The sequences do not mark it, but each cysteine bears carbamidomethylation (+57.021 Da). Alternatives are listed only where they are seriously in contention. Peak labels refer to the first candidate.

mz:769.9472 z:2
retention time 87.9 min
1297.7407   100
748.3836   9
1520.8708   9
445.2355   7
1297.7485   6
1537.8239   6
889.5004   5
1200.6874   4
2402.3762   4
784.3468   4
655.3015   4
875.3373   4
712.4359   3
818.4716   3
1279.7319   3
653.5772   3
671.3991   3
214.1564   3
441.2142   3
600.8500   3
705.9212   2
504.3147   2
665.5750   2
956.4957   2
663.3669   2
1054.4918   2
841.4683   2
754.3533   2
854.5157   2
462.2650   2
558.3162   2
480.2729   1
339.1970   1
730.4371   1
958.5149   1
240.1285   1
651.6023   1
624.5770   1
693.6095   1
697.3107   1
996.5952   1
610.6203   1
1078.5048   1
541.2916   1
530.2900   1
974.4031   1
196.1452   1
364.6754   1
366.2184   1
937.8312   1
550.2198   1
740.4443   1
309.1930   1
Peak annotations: 445.24: y5, 558.32: y6 +L, 671.40: y7 +I, 818.47: y8 +F, 889.50: y9 +A, 1200.69: y12 +PLT, 600.85: y12²⁺, 1297.75: y13 +P, 705.92: y14²⁺ +L, 339.20: b3 +QLP, 541.29: y6-NH3, 1279.73: y13-H2O, 214.16: a2
Best hit: QLPPLTAFILPSGGK (99%)
PTMs: none
Monoisotopic mass: 1537.8868 Da
Matched intensity: 19%
Protein's organism: Bos taurus

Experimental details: Sample origin: Bos taurus. Sample details: strain: Holstein (donor dams); material: pooled embryos; setting: developed in vivo; time: 8-12 cell stage. Cleaved with trypsin. Mass spectrometer: timsTOF Pro.